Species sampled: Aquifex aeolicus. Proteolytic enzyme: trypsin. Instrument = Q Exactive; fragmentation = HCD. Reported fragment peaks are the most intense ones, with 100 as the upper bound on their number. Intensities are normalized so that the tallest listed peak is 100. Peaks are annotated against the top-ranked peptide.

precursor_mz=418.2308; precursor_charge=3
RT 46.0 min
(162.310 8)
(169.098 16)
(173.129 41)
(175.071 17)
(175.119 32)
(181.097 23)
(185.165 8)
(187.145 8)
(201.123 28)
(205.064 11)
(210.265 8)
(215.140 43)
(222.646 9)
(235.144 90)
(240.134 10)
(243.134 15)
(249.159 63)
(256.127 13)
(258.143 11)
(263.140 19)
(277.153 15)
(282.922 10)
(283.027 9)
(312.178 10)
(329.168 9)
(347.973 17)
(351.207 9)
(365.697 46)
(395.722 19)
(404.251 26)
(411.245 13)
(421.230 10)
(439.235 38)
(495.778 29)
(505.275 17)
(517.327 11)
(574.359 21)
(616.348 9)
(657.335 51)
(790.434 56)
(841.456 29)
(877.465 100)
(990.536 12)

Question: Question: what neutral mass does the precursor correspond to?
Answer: It comes to 1251.671 Da, via (m/z − 1.00728) × 3.

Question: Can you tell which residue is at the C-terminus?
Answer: Lysine, i.e. K.

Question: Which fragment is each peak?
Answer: 173.129 is internal-LS-CO; 175.071 is internal-SS; 201.123 is internal-LS; 235.144 is a2+; 249.159 is internal-YL-CO; 258.143 is y2-H2O+; 263.140 is b2+; 277.153 is internal-YL; 395.722 is y7++; 404.251 is y3+; 439.235 is y8++; 495.778 is y9++; 574.359 is y5+; 790.434 is y7+; 877.465 is y8+

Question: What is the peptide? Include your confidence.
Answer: VYLSSEGIKEK (confident, 99%)